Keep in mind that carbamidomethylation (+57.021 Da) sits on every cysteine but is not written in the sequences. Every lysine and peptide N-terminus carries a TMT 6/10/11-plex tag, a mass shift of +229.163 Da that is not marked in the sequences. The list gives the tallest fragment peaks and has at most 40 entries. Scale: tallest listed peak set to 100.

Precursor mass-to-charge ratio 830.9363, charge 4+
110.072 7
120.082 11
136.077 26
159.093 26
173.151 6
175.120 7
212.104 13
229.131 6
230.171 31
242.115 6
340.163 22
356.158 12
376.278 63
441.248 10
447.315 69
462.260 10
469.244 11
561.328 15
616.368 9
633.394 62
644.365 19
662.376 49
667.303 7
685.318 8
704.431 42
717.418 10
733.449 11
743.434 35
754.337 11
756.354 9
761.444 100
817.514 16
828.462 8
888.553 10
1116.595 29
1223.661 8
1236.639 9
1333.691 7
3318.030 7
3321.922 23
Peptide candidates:
1) TMVTVPGSGGLSEAPNQLEGDYALAWAK, probability 0.90
Modified residues: only the fixed ones | Monoisotopic mass: 3319.7164 Da | Mass error: -0.1 ppm | Share of listed intensity explained: 82% | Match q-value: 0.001 | Taxon: Cupriavidus necator | Residues the ladder does not order: T1-M2, P6-G10, L11-E19, G20-Y22
Assignments:
mz,ion
136.077,imm Y
159.093,imm W
212.104,PN internal
230.171,tag ion
242.115,PGS internal
340.163,PNQ internal
356.158,PGSGG internal
376.278,y1
447.315,y2
462.260,b2
469.244,PGSGGL internal
561.328,b3
616.368,y3-NH3
633.394,y3
644.365,b4-H2O
662.376,b4
704.431,y4
733.449,a5
743.434,b5-H2O
761.444,b5
817.514,y5
888.553,y6
1116.595,b10
1223.661,y9

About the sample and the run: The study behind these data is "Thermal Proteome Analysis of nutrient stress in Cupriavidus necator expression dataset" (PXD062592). The material is from Cupriavidus necator H16. Recorded for this sample: strain: H16; material: cells. Digestion enzyme: trypsin. Run on Q Exactive. Fragment peaks have been charge-reduced to 1+ wherever their charge could be determined.